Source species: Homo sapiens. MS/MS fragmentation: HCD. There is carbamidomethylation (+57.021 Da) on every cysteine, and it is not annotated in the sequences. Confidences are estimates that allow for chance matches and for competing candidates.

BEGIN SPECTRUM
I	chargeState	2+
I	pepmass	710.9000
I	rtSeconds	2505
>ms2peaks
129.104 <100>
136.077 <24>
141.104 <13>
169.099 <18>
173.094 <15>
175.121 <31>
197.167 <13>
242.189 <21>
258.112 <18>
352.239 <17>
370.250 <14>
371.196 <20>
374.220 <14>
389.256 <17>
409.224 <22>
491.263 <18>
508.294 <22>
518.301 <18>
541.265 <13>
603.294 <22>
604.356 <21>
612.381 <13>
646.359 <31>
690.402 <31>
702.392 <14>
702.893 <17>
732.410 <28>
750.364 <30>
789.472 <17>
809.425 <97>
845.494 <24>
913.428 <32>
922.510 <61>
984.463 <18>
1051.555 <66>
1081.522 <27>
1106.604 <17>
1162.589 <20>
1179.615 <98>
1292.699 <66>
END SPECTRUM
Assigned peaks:
mz,ion
136.077,immonium Y
175.121,y1
242.189,b2
258.112,internal QE
352.239,b3-H2O
370.250,b3
371.196,internal LQE
389.256,y3
518.301,y4
612.381,b5
646.359,y5
702.392,precursor-NH3++
702.893,precursor-NH3++ iso1
809.425,y6
922.510,y7
1051.555,y8
1162.589,y9-NH3
1179.615,y9
1292.699,y10
Peptide matches:
- KLQEIYQELTR [99%]
Molecular formula: C63H105N17O20; Precursor error: +9.3 ppm; Backbone bonds with an ion: 9 of 10; Observed mass: 1419.785 Da; Stretches of unproven order: L9-T10